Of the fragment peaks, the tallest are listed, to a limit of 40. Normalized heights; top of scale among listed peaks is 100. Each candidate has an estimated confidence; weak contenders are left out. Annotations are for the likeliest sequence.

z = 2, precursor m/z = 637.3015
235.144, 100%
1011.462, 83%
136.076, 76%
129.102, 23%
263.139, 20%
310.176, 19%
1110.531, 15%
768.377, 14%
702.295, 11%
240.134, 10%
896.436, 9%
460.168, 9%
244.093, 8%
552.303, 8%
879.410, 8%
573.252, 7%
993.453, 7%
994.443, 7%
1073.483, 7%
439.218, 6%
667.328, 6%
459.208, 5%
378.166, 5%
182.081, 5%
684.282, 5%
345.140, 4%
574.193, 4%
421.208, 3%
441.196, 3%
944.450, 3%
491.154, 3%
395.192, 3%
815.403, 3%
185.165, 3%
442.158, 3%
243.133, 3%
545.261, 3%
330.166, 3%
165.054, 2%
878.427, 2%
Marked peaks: 136.076 [immonium Y], 182.081 [y1], 235.144 [a2], 243.133 [internal-LE], 244.093 [internal-DQ], 263.139 [b2], 310.176 [y2], 330.166 [internal-TDL], 345.140 [internal-DQT], 378.166 [b3], 421.208 [y3-H2O], 439.218 [y3], 459.208 [internal-TDLE], 460.168 [internal-DQTD], 552.303 [y4], 667.328 [y5], 768.377 [y6], 878.427 [y7-H2O], 879.410 [y7-NH3], 896.436 [y7], 993.453 [y8-H2O], 994.443 [y8-NH3], 1011.462 [y8], 1110.531 [y9]
Matches: {"YVDQTDLEKY": "99%"}
Modifications: none | Calculated mass: 1272.5874 Da | Intensity explained: 82% | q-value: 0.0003 | Source protein: Hydroxymethylglutaryl-CoA synthase, mitochondrial (HMGCS2, P54868) | Location: 67-76 | Taxon: Homo sapiens | Observed mass: 1272.588 Da

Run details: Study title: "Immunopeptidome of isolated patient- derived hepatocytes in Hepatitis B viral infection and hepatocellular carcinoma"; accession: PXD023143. The biological material was derived from Homo sapiens. The sample: extract: HLA-I bound peptides (immunoprecipitation). No enzymatic digestion preceded the measurement of these peptides. Spectra were acquired by HCD fragmentation; the instrument was Orbitrap Fusion Lumos.